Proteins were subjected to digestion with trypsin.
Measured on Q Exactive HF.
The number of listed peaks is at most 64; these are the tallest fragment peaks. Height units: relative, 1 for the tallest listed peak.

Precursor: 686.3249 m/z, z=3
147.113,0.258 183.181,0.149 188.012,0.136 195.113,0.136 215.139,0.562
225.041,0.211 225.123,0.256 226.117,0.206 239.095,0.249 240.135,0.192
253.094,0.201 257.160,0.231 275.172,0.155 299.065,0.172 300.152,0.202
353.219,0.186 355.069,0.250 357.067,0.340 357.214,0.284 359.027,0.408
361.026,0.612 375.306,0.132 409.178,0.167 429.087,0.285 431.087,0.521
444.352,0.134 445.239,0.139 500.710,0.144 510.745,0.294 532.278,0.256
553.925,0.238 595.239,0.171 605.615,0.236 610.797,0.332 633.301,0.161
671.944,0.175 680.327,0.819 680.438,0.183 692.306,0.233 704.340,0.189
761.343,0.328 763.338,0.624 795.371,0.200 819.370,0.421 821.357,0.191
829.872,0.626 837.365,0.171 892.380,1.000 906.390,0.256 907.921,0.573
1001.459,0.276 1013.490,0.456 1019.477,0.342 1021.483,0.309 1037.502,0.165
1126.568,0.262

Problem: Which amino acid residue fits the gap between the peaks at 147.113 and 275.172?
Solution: Between the peaks lies a gap of 128.059, matching glutamine (Q), for which the residue mass is 128.059.

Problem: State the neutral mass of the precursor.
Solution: Multiplying (m/z − 1.00728) by 3 gives a neutral mass of 2055.953 Da.

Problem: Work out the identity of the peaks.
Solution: 147.113 y1 +K | 275.172 y2 +Q | 532.278 y4 +EQ | 692.306 y5 +C[+57.0215] | 763.338 y6 +A | 892.380 y7 +E | 510.745 y8^2+ +K | 610.797 y10^2+ +SL | 761.343 y13^2+ +DAD | 829.872 y14^2+ +H | 907.921 y16^2+ +GV | 605.615 y16^3+ | 300.152 b3 +ELG | 837.365 b8 | 1037.502 b10 +SL | 257.160 y2-H2O | 821.357 y14-NH3^2+ | 225.123 b2-H2O | 633.301 b6-H2O | 704.340 b7-H2O | 819.370 b8-H2O | 906.390 b9-H2O | 1019.477 b10-H2O | 215.139 a2 | 680.327 parent-H2O^3+ | 253.094 internal HD

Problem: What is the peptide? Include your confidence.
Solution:
#1 ELGVHDADSLKEAC[+57.0215]EQQK (prob. 99%)